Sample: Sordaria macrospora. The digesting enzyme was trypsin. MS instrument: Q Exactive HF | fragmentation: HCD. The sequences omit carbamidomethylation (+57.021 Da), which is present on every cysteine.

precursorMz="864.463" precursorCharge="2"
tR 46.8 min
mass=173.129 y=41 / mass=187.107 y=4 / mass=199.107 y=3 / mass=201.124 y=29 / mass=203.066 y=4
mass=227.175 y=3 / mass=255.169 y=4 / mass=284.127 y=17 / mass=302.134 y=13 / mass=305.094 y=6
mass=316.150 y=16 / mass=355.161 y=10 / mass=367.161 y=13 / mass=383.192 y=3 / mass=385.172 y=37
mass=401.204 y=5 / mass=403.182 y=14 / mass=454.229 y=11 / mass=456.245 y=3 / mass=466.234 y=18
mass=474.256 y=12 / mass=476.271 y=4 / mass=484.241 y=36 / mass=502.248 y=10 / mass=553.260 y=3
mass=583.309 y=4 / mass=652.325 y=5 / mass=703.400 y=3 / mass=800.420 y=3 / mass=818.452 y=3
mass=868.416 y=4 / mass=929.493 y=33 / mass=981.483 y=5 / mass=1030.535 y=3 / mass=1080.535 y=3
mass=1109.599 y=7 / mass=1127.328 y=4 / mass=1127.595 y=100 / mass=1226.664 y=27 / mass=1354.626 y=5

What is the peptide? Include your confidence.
{"TVDSVVPTPEQVSELK": "high, 99%"}

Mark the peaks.
476.271 (y(4)); 703.400 (y(6)); 929.493 (y(8)); 1030.535 (y(9)); 1127.595 (y(10)); 1226.664 (y(11)); 201.124 (b(2)); 316.150 (b(3)); 403.182 (b(4)); 502.248 (b(5)); 456.245 (y(8)-H2O++); 385.172 (b(4)-H2O); 484.241 (b(5)-H2O); 583.309 (b(6)-H2O); 173.129 (a(2)); 474.256 (a(5)); 187.107 (internal-SV); 199.107 (internal-PT); 203.066 (internal-DS); 302.134 (internal-VDS); 355.161 (internal-PEQ); 401.204 (internal-VDSV); 454.229 (internal-PEQV); 553.260 (internal-PTPEQ)

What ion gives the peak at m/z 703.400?
The annotation at m/z 703.400 is y(6), which stands for the last 6 residues (QVSELK), charge 1+.

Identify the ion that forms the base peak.
mz=1127.595; ion=y(10); description=the last 10 residues (PTPEQVSELK), charge 1+

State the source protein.
UDP-N-acetylglucosamine diphosphorylase (SMACR_12608, A0A8S9A7S6), residues 2 to 17.